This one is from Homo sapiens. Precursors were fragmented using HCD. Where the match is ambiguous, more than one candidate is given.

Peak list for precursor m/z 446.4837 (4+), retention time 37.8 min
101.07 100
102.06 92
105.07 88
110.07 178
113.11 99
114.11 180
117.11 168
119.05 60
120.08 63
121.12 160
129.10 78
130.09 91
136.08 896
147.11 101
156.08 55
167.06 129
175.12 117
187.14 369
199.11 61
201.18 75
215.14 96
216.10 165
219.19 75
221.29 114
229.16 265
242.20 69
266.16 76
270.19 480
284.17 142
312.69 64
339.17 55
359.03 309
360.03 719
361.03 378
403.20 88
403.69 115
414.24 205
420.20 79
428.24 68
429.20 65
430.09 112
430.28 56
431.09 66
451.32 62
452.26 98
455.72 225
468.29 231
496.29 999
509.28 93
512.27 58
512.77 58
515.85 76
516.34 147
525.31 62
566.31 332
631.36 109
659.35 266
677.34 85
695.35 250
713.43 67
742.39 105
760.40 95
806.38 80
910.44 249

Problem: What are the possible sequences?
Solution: RLPEYTLSQEGGPAHK
Reliability: secure

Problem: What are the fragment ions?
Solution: 101.07 -> Imm-Q, 102.06 -> Imm-E, 110.07 -> Imm-H, 129.10 -> y1-H2O, 130.09 -> y1-NH3, 136.08 -> Imm-Y, 147.11 -> y1, 175.12 -> b3-H2O++, 187.14 -> TL-CO internal, 215.14 -> TL internal, 216.10 -> SQ internal, 242.20 -> a2, 266.16 -> y2-H2O, 270.19 -> b2, 284.17 -> y2, 339.17 -> y7-H2O++, 403.20 -> y8-H2O++, 403.69 -> y8-NH3++, 428.24 -> b7-H2O++, 452.26 -> y4, 455.72 -> y9++, 468.29 -> a4, 496.29 -> b4, 509.28 -> y5, 512.27 -> y10++, 512.77 -> y10++ isotope, 566.31 -> y6, 631.36 -> a5, 659.35 -> b5, 677.34 -> y7-H2O, 695.35 -> y7, 742.39 -> b6-H2O, 760.40 -> b6, 806.38 -> y8-NH3, 910.44 -> y9

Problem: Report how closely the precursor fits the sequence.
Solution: m/z (calc) = 446.4838; error = -0.2 ppm.